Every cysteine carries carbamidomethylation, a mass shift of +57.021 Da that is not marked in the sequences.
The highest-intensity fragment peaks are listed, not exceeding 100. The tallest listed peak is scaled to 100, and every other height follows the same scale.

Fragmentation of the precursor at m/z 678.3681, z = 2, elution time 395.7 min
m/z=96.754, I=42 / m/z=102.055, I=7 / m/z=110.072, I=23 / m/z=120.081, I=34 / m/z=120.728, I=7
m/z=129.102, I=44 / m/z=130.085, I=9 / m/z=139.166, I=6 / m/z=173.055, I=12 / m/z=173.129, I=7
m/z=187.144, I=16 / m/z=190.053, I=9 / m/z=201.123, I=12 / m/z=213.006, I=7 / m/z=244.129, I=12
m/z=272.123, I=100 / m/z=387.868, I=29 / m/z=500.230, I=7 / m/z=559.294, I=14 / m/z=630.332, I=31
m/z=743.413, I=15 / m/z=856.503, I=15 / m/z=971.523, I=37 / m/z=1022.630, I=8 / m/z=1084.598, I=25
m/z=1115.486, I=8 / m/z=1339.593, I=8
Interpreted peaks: 559.294 y4, 630.332 y5 +A, 743.413 y6 +I, 856.503 y7 +I, 971.523 y8 +D, 1084.598 y9 +L, 173.055 b2 +DG, 272.123 b3 +V, 500.230 b5 +LD, 129.102 y1-H2O, 130.085 y1-NH3, 244.129 a3, 110.072 Imm-H, 120.081 Imm-F
Top hit: DGVLDIIAHQFK (almost certain, 99%)
Modifications: none | Formula: C62H98N16O18 | Calculated mass: 1354.7245 Da | Precursor mass error: -2.1 ppm | Cleavages seen: 7 of 11 | Protein: Lipoxygenase domain-containing protein (TRIADDRAFT_63720, B3RR87) | Position in protein: 427-438 | Observed mass: 1354.722 Da | Order taken from the database: D1-G2, H9-K12

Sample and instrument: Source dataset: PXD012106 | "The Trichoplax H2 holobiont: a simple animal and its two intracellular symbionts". Sample from Trichoplax sp. H2. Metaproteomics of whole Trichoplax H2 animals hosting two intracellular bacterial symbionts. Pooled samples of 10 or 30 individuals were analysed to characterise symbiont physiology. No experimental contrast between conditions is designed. Sample conditions: material: whole animals. Enzyme used for proteolysis: trypsin. Fragmentation by HCD; spectra measured on Q Exactive.